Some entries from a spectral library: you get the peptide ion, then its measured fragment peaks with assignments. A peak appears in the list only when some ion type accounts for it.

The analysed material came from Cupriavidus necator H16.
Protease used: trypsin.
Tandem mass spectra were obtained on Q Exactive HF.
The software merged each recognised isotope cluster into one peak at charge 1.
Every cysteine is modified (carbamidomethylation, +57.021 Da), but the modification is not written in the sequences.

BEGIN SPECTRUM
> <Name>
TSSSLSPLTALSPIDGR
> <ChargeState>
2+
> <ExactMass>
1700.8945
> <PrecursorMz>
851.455
(157.061,861) (SS-H2O internal)
(161.092,983) (a(2))
(171.077,1019) (b(2)-H2O)
(173.128,522) (SL-CO internal)
(175.072,543) (SS internal)
(175.119,629) (y(1))
(183.150,1066) (PL-CO internal)
(189.087,1643) (b(2))
(201.124,1470) (SL internal)
(211.145,621) (PL internal)
(232.140,5478) (y(2))
(258.109,1380) (b(3)-H2O)
(270.147,953) (SSL-H2O internal)
(288.157,712) (SSL internal)
(345.142,1155) (b(4)-H2O)
(458.227,658) (b(5)-H2O)
(545.254,622) (b(6)-H2O)
(557.307,1792) (y(5))
(644.335,2558) (y(6))
(757.417,1611) (y(7))
(828.451,1673) (y(8))
(929.506,2154) (y(9))
(1139.641,9999) (y(11))
(1226.671,4121) (y(12))
END SPECTRUM
ID confidence: 99%

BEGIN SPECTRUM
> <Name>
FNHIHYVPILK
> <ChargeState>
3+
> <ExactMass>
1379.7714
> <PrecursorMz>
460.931
(110.072,2966) (immonium H)
(120.081,9999) (immonium F)
(129.102,3254) (y(1)-H2O)
(130.086,2995) (y(1)-NH3)
(136.076,5493) (immonium Y)
(147.113,2844) (y(1))
(183.149,2142) (PI-CO internal)
(211.144,1810) (PI internal)
(223.156,654) (HI-CO internal)
(234.125,231) (a(2))
(242.187,458) (y(2)-H2O)
(251.150,439) (HI internal)
(252.109,491) (NH internal)
(260.197,1966) (y(2))
(262.119,247) (b(2))
(324.229,466) (PIL internal)
(365.195,232) (NHI internal)
(373.280,258) (y(3))
(399.178,567) (b(3))
(470.334,1902) (y(4))
(512.256,327) (b(4))
(569.401,231) (y(5))
(649.317,454) (b(5))
(911.456,381) (b(7))
END SPECTRUM
ID confidence: 99%